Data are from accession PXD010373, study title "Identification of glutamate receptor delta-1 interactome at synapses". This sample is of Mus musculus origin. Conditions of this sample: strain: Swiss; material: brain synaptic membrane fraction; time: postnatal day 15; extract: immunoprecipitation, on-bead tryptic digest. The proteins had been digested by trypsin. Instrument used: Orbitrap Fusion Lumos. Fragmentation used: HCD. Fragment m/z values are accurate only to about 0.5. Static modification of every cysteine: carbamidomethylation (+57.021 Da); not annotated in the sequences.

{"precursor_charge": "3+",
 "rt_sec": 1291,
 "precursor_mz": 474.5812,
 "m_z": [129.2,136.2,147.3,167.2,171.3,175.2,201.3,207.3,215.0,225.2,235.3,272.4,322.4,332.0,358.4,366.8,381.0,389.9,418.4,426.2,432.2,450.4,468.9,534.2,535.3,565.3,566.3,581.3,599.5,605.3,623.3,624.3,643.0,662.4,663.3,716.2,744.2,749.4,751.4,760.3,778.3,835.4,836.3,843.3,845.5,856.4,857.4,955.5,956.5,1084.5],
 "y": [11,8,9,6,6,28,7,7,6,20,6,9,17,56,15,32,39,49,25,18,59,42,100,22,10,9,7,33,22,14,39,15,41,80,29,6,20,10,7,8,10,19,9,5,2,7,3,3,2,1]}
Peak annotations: 129.2 (y1-H2O), 147.3 (y1), 207.3 (b2-H2O), 225.2 (b2), 332.0 (y5++), 381.0 (b7++), 426.2 (b11+++), 432.2 (y3-H2O), 450.4 (y3), 468.9 (prec-H2O+++), 565.3 (y4), 599.5 (y10++), 605.3 (b6-H2O), 623.3 (b6), 624.3 (b6 isotope), 643.0 (y11++), 662.4 (y5), 663.3 (y5 isotope), 760.3 (b7), 856.4 (y7), 955.5 (y8), 956.5 (y8 isotope), 1084.5 (y9)
Rank 1: HSLEVGHPDFRK
Reliability: 0.99
Calculated mass: 1420.7211 Da; Taxon: Mus musculus; Measured neutral mass: 1420.722 Da